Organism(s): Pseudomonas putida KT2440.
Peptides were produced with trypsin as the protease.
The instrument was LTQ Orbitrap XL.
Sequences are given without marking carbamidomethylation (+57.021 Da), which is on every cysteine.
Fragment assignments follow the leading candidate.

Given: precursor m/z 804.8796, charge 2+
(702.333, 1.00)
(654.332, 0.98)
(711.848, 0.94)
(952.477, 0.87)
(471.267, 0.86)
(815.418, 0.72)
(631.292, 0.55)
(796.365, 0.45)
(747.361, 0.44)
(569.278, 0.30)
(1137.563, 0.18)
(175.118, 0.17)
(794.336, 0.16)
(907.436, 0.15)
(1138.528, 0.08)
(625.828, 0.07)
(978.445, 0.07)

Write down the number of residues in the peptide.
16 amino acid residues.

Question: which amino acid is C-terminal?
R, arginine.

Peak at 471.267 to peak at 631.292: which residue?
The gap is 160.025, which matches cysteine (C) with carbamidomethylation, residue mass 160.031.

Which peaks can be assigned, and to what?
175.118: y1 +R
471.267: y5
631.292: y6 +C
702.333: y7 +A
815.418: y8 +L
952.477: y9 +H
1137.563: y11 +GQ
569.278: y11^2
625.828: y12^2 +L
654.332: y13^2 +G
711.848: y14^2 +D
747.361: y15^2 +A
794.336: b8
907.436: b9 +L
978.445: b10 +A
796.365: prec-NH3^2

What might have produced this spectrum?
* DADGLGQHLACPGAAR - 0.99

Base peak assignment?
mz=702.333; ion=y7; description=the last 7 residues (ACPGAAR), charge 1+

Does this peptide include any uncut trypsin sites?
There are none.